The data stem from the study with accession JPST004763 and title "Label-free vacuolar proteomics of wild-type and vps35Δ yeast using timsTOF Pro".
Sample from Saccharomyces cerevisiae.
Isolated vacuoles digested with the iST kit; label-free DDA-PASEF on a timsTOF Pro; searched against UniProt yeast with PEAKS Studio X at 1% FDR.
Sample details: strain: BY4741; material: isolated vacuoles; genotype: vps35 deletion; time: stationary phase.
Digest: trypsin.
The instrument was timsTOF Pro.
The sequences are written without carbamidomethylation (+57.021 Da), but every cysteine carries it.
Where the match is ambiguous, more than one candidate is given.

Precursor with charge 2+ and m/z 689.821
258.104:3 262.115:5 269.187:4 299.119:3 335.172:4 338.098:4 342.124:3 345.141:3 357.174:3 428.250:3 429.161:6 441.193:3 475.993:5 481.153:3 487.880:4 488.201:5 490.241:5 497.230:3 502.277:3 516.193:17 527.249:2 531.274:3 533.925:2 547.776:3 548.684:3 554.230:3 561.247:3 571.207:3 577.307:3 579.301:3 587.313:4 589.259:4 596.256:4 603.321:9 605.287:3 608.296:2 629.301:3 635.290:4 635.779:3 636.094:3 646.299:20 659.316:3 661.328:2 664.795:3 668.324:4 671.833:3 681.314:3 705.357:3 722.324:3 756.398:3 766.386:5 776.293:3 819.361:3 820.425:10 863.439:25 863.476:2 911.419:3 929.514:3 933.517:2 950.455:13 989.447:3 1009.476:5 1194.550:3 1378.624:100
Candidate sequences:
1. SPEDSPYLWER, 90%
Mods: none | Chemical formula: C62H87N15O21 | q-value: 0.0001 | Protein match: Glycogen debranching enzyme (GDB1, Q06625) | Species: Saccharomyces cerevisiae
Matched peaks: 1378.62 is precursor | 863.44 is y6 | 646.30 is y10 2+ | 516.19 is b5 | 603.32 is y4 | 429.16 is b4 | 488.20 is a5 | 490.24 is y3 | 766.39 is y5 | 589.26 is y9-NH3 2+ | 1194.55 is y9